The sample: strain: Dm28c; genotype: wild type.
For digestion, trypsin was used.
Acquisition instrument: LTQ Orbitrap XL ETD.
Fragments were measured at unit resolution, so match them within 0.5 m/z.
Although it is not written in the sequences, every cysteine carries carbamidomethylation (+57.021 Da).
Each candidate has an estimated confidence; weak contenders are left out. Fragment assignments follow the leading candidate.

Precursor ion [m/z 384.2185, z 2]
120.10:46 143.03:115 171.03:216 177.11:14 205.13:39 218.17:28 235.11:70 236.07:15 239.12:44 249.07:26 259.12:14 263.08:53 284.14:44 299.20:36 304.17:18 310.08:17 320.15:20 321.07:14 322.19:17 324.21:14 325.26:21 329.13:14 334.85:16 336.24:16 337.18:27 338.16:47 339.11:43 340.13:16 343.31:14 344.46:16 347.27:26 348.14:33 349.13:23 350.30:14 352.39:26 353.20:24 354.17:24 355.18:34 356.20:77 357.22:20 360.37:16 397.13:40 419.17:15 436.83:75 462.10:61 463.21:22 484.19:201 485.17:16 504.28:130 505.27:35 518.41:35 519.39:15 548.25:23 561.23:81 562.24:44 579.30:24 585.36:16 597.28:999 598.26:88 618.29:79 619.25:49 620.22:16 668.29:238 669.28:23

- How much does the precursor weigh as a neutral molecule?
  By the relation M = (m/z − 1.00728) × 2, M is 766.422 Da.

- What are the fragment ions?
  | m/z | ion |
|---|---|
| 397.13 | y3 +SYK |
| 484.19 | y4 +S |
| 597.28 | y5 +L |
| 668.29 | y6 +A |
| 171.03 | b2 +VA |
| 284.14 | b3 +L |
| 579.30 | y5-H2O |
| 143.03 | a2 |
| 485.17 | y4 isotope |
| 598.26 | y5 isotope |
| 669.28 | y6 isotope |

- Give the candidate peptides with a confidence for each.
  VALSSYK
Estimated probability: 99%
Also possible: none in contention

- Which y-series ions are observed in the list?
  y3, y4, y5 and y6.

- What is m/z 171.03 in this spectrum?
  m/z 171.03 is b2: the first 2 residues (VA), charge 1+.